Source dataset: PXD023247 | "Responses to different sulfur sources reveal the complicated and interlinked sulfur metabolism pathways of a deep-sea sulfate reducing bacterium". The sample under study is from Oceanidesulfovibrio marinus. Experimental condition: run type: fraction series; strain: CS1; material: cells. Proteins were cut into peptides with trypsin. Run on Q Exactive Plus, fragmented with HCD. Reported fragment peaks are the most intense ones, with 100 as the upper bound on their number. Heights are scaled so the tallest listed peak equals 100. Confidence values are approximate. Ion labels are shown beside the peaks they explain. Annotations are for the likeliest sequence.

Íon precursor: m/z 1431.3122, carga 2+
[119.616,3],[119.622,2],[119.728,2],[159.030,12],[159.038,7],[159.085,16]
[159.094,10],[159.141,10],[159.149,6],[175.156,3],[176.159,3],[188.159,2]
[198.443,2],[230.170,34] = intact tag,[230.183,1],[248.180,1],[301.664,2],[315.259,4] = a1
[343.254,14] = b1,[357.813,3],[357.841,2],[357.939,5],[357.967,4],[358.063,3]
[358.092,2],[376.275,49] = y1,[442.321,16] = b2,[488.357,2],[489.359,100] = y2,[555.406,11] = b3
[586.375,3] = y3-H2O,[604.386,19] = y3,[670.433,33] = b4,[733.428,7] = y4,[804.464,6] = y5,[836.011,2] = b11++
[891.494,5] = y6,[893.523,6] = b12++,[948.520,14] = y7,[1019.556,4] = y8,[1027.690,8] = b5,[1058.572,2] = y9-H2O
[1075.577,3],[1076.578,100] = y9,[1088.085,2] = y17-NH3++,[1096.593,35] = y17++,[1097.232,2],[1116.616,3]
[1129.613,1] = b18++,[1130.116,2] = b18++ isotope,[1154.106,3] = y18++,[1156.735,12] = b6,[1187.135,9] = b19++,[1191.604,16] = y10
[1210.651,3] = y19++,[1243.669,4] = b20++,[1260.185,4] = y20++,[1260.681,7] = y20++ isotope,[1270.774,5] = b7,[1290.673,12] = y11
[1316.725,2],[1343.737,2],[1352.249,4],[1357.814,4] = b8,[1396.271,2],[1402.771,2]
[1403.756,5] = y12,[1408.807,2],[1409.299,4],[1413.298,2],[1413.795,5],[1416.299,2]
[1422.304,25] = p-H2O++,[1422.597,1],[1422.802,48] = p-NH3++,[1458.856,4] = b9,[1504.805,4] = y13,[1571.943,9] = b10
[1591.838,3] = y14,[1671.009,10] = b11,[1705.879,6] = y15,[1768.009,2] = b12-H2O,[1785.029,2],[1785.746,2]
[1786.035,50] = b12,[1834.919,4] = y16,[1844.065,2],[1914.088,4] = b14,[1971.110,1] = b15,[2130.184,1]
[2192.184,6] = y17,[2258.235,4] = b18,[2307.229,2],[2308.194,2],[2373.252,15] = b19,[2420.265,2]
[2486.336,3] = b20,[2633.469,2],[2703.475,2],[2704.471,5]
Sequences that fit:
- [TMT6plex]-IVIDK[TMT6plex]ENSTIVDGAGSAEDIK[TMT6plex] | confident, 99%
Chemical formula: C116[13C]12H216N27[15N]3O42 | Monoisotopic mass: 2860.6002 Da | Precursor error: +3.4 ppm | Backbone bonds with an ion: 20 of 20 | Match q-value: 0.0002 | Source protein: Chaperonin GroEL (groL, A0A6P1ZMB9) | Location: 322-342 | Protein's organism: Oceanidesulfovibrio marinus | Neutral mass: 2860.610 Da | Order taken from the database: none